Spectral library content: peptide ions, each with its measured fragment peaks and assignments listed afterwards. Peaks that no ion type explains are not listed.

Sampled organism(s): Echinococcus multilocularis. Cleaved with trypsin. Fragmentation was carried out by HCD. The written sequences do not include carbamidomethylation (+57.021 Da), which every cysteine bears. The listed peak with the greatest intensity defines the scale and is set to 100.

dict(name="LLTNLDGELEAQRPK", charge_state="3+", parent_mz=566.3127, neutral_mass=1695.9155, ions={129.103: (8, "y1-H2O"), 187.071: (8, "internal GE"), 188.102: (6, "internal TN-CO"), 198.086: (6, "internal TN-H2O"), 199.181: (100, "a2"), 200.139: (15, "internal NL-CO"), 215.139: (8, "internal LT"), 216.098: (64, "internal TN"), 227.175: (25, "b2"), 228.133: (7, "internal NL"), 243.136: (6, "internal EL"), 244.165: (15, "y2"), 302.098: (8, "internal DGE"), 329.182: (11, "internal LTN"), 356.203: (10, "internal AQR"), 400.266: (18, "y3"), 415.179: (6, "internal LDGE"), 514.278: (16, "y9 2+"), 528.325: (19, "y4"), 599.362: (43, "y5"), 628.332: (12, "y11 2+"), 676.851: (5, "y12-NH3 2+"), 685.356: (15, "y12 2+"), 727.357: (6, "y13-NH3 2+"), 728.404: (48, "y6"), 735.876: (15, "y13 2+"), 841.491: (34, "y7"), 970.540: (9, "y8"), 1009.529: (5, "y9-H2O"), 1027.548: (35, "y9"), 1124.577: (5, "y10-H2O"), 1125.550: (7, "y10-NH3"), 1142.580: (40, "y10"), 1255.656: (15, "y11")})
ID confidence: 99%